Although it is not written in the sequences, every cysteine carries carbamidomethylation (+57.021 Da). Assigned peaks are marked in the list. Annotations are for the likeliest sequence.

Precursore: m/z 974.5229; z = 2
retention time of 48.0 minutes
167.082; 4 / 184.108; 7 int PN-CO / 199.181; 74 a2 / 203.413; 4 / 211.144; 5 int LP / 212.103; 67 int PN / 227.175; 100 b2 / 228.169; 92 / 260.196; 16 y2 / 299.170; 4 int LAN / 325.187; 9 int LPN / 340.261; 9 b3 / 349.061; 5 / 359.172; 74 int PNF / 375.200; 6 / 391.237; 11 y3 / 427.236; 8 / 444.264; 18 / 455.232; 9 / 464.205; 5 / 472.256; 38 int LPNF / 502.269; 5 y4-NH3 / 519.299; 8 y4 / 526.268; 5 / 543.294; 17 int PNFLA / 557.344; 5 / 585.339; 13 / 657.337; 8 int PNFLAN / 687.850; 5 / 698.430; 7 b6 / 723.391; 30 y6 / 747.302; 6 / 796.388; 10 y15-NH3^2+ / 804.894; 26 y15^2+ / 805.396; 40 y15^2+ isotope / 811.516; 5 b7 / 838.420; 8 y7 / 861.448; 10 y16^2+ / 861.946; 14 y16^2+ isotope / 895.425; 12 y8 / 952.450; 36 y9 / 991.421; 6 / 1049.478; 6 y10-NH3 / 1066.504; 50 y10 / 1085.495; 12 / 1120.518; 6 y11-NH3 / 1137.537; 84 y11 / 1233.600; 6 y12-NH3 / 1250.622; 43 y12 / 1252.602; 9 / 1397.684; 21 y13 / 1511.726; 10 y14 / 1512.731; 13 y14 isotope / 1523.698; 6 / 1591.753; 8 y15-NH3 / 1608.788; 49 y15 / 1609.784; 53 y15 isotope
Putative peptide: LILPNFLANGGDGFQMIK
Conf.: 0.99
Modified residues: none; Monoisotopic mass: 1947.0288 Da; Error: +1.3 ppm; Backbone bonds with an ion: 14 of 17; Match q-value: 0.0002; Order taken from the database: G13-F14, I17-K18

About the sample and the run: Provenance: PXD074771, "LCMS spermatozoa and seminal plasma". Sample species: Equus caballus. Digestion enzyme: trypsin. The mass spectrometer used was Q Exactive HF, with HCD as the fragmentation method.